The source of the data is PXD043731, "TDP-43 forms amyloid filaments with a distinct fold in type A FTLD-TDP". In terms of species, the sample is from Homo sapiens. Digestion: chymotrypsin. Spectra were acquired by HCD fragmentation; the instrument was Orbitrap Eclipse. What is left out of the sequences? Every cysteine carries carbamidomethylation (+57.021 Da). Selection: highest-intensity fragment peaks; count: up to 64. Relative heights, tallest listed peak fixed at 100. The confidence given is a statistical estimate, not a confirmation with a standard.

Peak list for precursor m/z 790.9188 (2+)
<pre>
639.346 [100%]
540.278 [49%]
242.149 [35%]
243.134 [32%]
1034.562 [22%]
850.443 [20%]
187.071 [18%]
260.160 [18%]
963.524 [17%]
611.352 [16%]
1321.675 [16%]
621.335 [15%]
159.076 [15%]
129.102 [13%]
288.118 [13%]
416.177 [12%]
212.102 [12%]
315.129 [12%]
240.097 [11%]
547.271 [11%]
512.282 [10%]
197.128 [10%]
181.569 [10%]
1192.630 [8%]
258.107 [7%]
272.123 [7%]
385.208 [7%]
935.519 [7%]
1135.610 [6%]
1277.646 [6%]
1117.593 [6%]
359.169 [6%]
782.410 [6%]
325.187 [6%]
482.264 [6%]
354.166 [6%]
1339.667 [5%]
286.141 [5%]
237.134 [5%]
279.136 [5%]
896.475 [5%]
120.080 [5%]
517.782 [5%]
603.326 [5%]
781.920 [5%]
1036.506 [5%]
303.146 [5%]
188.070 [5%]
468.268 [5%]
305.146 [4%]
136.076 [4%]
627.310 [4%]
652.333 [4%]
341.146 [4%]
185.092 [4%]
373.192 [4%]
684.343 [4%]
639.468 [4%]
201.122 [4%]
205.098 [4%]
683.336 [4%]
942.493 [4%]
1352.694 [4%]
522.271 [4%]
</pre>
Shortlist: {"STTIHVPNIATGEQL": "99%"}
PTMs: none
Chemical formula: C68H113N19O24
Calculated monoisotopic mass: 1579.8206 Da
Error: +1.6 ppm
Intensity explained: 78%
Bond coverage: 8 of 14
Organism: Homo sapiens
Precursor neutral mass: 1579.823 Da
Order not fixed by the main ion series: S1-H5, P7-N8, Q14-L15
Peak annotations:
mz,ion
159.076,int. TG
187.071,int. GE
197.128,int. VP
212.102,int. PN
237.134,int. HV
240.097,int. EQ-H2O
242.149,y2-H2O
243.134,y2-NH3
258.107,int. EQ
260.160,y2
272.123,b3-H2O
288.118,int. TGE
315.129,int. GEQ
325.187,int. PNI
385.208,b4-H2O
416.177,int. TGEQ
482.264,b9^2
512.282,a5
517.782,b10^2
522.271,b5-H2O
540.278,b5
547.271,y5
611.352,a6
621.335,b6-H2O
639.346,b6
652.333,b13-H2O^2
782.410,precursor-NH3^2
850.443,b8
942.493,y9
963.524,b9
1034.562,b10
1117.593,b11-H2O
1135.610,b11
1192.630,b12
1321.675,b13